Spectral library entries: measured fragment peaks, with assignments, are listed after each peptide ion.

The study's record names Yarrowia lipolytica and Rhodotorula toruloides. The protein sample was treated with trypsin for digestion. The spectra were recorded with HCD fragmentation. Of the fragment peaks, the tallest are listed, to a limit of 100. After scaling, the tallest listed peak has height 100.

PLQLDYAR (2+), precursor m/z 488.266
120.080 14
131.117 1
136.075 3 immonium Y
147.112 2
157.059 1
157.133 3
175.070 1
175.118 6 y_1
178.324 2
183.148 58 a_2
185.091 1
185.127 1
191.083 1
197.128 2
198.086 7
203.066 2
211.122 2
211.143 26 b_2
215.138 1
216.097 1
217.097 1
242.149 4 internal LQ
246.155 3 y_2
255.058 1
262.137 2
286.118 2
301.187 1
304.129 5
306.071 1
321.192 1 b_3-H2O
329.179 1
332.123 2
339.202 19 b_3
340.150 1
374.192 7 y_6-H2O²⁺
383.196 2 y_6²⁺
401.147 1
409.219 17 y_3
419.223 3
439.739 3 y_7²⁺
444.731 2
452.289 2 b_4
478.758 2
479.752 4 precursor-NH3²⁺
504.265 3
524.245 19 y_4
567.310 2 b_5
575.305 6
637.329 43 y_5
646.340 12
650.325 1
732.395 2
747.375 7 y_6-H2O
748.362 12 y_6-NH3
759.422 3
765.387 100 y_6
765.553 2
830.458 2
843.444 2
861.440 2 y_7-NH3
878.472 41 y_7
Confidence: 99%

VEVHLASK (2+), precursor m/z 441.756
110.070 21 immonium H
115.568 1
116.591 1
120.080 11
123.308 2
129.101 26 y_1-H2O
130.085 13 y_1-NH3
134.613 2
136.075 10
147.112 22 y_1
155.092 2
171.111 2
173.092 8
175.118 6
178.310 2
178.325 4
181.097 5
183.112 4
185.164 18
199.107 9
201.088 2
201.122 68 a_2
209.139 2 internal VH-CO
213.158 6
216.132 3 y_2-H2O
219.149 4
220.108 2
223.154 4 internal HL-CO
229.091 2
229.117 79 b_2
234.144 15 y_2
235.143 11
237.133 12 internal VH
244.164 5
251.149 12 internal HL
254.160 3
261.657 2
278.165 13 y_5²⁺
304.175 3
305.181 21 y_3
310.139 12
310.186 18
318.144 7
322.187 4 internal HLA
327.699 36 y_6²⁺
328.149 18
335.205 14
339.718 7
344.181 4
347.638 3
348.165 4 internal EVH-H2O
350.217 14 internal VHL
363.822 24
366.176 7 internal EVH
383.215 30 y_7-H2O²⁺
390.162 13
391.747 3
392.220 15 y_7²⁺
413.238 3
418.265 33 y_4
421.255 10 internal VHLA
423.743 5
425.261 3
432.751 8 precursor-H2O²⁺
461.248 3
465.245 10 b_4
479.261 9 internal EVHL
490.273 6
495.942 3
496.270 5
508.288 6
522.313 7
537.315 4 y_5-H2O
541.307 6
550.302 9
555.324 54 y_5
571.278 5
574.803 7
578.325 7 b_5
619.364 14
622.326 3
635.270 4
636.380 6 y_6-H2O
637.327 6
649.368 12 b_6
654.393 100 y_6
669.404 35
718.379 3 b_7-H2O
727.446 3
736.404 6 b_7
753.446 4
754.420 4
765.427 10 y_7-H2O
783.435 58 y_7
Confidence: 99%